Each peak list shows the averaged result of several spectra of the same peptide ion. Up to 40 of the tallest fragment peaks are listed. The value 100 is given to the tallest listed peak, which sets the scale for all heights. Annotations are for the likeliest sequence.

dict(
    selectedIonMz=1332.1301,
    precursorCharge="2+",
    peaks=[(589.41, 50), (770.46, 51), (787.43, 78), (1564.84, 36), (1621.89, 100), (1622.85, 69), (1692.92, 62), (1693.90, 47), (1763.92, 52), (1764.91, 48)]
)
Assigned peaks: 589.41 is y5, 1564.84 is y15, 1621.89 is y16, 1692.92 is y17, 1763.92 is y18, 787.43 is b7, 770.46 is b7-NH3, 1622.85 is y16 isotope, 1693.90 is y17 isotope, 1764.91 is y18 isotope
Top hit: NLEATEEIAAGGESNTGTITDVVEDK
Reliability: 0.60

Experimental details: Species sampled: Zea mays. MS2 fragmentation method: HCD. MS2 resolution: low (0.5 m/z tolerance).